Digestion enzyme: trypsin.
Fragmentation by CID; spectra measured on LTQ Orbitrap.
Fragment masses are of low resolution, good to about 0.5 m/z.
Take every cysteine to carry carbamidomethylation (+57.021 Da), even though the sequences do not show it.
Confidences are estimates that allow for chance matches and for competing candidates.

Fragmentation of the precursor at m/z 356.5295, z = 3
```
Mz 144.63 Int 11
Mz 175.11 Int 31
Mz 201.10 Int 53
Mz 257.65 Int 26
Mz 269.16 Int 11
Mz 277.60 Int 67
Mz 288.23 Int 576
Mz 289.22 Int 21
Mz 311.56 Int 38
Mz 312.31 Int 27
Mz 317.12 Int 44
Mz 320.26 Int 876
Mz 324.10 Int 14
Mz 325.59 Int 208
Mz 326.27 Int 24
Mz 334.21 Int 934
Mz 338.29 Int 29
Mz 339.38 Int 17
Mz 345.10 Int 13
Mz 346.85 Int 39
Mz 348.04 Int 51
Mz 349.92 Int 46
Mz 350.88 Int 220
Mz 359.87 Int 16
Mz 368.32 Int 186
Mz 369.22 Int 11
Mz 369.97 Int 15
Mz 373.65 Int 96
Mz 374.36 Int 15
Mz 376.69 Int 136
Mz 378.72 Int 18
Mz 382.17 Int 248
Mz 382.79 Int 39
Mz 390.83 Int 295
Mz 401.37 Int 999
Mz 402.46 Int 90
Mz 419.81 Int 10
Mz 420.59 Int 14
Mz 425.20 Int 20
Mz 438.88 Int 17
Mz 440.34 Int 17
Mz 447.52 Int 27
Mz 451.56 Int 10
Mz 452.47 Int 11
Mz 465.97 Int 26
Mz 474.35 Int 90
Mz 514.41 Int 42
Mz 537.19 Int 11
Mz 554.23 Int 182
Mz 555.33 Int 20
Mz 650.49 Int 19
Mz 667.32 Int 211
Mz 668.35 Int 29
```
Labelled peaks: 175.11 = y1; 288.23 = y2; 401.37 = y3; 201.10 = b2; 667.32 = b6; 334.21 = b6 2+; 390.83 = b7 2+ or y6 2+; 350.88 = p-H2O 3+; 402.46 = y3 isotope; 668.35 = b6 isotope
Putative peptide: SLSYSEILR
Estimated probability: 0.80
Not ruled out: none of these [0.20]